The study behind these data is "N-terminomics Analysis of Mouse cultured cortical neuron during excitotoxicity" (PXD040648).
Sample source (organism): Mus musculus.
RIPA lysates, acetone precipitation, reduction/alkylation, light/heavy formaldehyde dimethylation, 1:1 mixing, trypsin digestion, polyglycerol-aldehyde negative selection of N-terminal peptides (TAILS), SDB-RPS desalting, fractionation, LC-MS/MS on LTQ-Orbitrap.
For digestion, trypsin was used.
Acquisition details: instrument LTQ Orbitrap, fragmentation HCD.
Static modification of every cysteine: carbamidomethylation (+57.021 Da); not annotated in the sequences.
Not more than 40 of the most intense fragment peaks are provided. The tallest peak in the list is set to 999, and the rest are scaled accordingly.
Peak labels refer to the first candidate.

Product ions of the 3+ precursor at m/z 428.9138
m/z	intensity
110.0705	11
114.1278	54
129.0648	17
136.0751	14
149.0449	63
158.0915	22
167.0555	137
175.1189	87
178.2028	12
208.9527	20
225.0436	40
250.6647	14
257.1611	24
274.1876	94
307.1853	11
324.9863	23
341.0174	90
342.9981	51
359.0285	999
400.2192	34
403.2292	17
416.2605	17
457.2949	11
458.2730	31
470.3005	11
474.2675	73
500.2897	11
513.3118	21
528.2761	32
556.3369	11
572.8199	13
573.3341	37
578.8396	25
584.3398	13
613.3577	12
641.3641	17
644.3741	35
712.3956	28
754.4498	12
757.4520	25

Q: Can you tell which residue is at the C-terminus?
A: Arginine (R)

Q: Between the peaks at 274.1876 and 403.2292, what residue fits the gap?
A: The match is glutamate (E): gap 129.0416, residue mass 129.0426.

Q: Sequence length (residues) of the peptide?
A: Residues: 12.

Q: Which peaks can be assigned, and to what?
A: 175.1189 = y1 | 274.1876 = y2 | 403.2292 = y3 | 474.2675 = y4 | 573.3341 = y5 | 644.3741 = y6 | 757.4520 = y7 | 457.2949 = y8 2+ | 578.8396 = y10 2+ | 129.0648 = b2 | 528.2761 = b5 | 641.3641 = b6 | 712.3956 = b7 | 158.0915 = y1-NH3 | 257.1611 = y2-NH3 | 513.3118 = y9-NH3 2+ | 400.2192 = internal-NEK[+28.0313] | 470.3005 = internal-EK[+28.0313]LA

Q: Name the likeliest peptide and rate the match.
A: GANEK[+28.0313]LAVAEVR (0.90)

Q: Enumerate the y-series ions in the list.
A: y1, y2, y3, y4, y5, y6, y7, y8 and y10.

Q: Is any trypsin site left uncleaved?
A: No.

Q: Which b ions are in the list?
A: b2, b5, b6 and b7.

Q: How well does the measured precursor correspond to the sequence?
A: -0.1 ppm, based on a calculated m/z of 428.9139.